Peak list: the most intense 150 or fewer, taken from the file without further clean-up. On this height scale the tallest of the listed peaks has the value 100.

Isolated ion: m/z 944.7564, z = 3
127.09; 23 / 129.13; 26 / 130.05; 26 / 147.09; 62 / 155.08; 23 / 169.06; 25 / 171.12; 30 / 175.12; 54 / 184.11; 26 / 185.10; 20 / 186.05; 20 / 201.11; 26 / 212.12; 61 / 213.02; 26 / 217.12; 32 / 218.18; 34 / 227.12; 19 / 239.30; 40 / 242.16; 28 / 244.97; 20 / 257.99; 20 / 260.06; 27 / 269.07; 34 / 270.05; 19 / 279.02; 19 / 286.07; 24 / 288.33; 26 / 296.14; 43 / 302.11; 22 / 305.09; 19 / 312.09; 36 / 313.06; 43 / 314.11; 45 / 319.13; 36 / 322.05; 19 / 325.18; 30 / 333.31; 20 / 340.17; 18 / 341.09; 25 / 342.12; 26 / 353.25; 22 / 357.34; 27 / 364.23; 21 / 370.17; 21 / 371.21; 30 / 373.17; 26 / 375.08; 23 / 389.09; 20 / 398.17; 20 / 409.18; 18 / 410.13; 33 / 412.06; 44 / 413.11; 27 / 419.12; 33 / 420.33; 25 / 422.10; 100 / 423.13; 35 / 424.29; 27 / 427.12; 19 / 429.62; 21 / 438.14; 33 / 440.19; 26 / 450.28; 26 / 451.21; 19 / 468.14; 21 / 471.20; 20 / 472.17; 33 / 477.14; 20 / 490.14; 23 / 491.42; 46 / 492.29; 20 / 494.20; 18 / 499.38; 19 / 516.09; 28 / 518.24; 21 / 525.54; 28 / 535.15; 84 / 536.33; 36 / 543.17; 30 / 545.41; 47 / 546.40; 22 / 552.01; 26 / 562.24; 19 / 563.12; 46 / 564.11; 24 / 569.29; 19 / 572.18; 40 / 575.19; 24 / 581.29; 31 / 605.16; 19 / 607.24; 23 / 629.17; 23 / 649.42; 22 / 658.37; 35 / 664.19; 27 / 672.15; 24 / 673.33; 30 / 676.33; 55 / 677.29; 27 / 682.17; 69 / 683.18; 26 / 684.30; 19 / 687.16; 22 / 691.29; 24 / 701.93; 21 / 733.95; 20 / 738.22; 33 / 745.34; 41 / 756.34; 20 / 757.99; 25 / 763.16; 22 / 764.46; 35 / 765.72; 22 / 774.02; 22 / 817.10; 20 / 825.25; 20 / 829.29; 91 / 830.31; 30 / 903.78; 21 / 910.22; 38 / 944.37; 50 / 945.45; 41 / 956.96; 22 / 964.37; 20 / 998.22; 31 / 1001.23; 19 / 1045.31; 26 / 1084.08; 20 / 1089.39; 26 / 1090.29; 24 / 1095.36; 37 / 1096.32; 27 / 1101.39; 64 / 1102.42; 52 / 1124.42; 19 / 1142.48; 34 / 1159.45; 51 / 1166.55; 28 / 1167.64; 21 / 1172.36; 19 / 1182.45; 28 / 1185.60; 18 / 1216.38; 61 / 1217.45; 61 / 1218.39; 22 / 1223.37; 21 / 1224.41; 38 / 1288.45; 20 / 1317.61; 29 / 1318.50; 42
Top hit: no peptide assigned
Observed mass: 2831.247 Da

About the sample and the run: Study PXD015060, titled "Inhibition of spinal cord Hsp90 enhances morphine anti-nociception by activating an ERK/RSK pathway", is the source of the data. Sample from Mus musculus. Recorded for this sample: material: spinal cord lysate; extract: SDS-PAGE gel slice, in-gel trypsin digest. The mass spectrometer used for acquisition was Orbitrap Fusion Lumos. Fragments were measured at unit resolution, so match them within 0.5 m/z.